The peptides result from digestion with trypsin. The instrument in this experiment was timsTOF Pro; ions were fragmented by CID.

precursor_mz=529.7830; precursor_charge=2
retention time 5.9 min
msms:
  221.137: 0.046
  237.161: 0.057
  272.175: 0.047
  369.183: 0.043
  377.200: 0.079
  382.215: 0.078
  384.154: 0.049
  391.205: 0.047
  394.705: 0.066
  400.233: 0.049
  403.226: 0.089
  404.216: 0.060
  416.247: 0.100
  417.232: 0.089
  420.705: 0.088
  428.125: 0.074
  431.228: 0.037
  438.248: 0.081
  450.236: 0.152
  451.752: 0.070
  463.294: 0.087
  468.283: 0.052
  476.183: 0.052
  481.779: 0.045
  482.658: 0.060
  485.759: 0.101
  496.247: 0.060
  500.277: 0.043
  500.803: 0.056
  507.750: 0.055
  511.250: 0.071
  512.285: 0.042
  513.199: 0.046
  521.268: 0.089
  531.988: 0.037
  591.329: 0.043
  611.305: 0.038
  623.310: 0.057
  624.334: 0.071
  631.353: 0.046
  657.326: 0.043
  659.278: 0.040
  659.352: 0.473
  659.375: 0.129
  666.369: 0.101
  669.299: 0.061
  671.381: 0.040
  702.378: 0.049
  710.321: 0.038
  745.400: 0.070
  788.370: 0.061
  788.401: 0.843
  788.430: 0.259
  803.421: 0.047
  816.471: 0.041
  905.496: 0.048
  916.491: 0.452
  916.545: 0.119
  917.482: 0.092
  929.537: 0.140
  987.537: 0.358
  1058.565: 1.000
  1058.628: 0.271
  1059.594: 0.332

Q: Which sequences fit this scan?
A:
1. AAKEELQNR (confidence 95%)

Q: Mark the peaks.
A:
659.352 → y5+
788.401 → y6+
394.705 → y6++
916.491 → y7+
987.537 → y8+
450.236 → y7-NH3++
485.759 → y8-NH3++
382.215 → b4-H2O+
377.200 → b7-NH3++
500.277 → int. KEEL

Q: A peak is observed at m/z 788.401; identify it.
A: That peak, m/z 788.401, is y6+: the last 6 residues (EELQNR), charge 1+.

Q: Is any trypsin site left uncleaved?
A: 1 left uncut: after K3.